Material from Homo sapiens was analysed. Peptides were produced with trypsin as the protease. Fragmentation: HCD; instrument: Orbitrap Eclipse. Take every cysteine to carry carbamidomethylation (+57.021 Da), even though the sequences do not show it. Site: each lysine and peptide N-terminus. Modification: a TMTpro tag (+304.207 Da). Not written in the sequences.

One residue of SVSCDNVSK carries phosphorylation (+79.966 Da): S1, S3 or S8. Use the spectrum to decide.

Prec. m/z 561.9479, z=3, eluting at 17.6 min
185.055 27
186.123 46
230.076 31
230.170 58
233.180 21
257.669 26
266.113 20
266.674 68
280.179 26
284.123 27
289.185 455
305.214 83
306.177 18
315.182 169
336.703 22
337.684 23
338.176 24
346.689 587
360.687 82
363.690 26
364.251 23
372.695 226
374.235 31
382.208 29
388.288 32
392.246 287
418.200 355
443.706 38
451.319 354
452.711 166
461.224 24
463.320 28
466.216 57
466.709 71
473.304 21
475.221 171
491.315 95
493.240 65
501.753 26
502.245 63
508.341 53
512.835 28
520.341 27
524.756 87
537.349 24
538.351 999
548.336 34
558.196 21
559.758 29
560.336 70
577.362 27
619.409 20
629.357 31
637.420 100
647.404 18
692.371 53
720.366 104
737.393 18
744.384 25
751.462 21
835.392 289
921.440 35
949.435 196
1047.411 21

The site turns out to be S3: SVS(ph)CDNVSK. Supporting ion data: b1 at 392.246 and b2 at 491.315. Fit: S3, not S1. y2 at 538.351, y3 at 637.420 and b6 at 1047.411: consistent with S3, not with S8.

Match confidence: 0.99
Peak identities: 451.32: y1 | 538.35: y2 | 637.42: y3 | 751.46: y4 | 392.25: b1 | 491.32: b2 | 1047.41: b6 | 520.34: y2-H2O | 619.41: y3-H2O | 473.30: b2-H2O | 560.34: b3-H3PO4 | 720.37: b4-H3PO4 | 835.39: b5-H3PO4 | 949.44: b6-H3PO4 | 364.25: a1 | 463.32: a2 | 230.08: int DN | 305.21: cleaved tag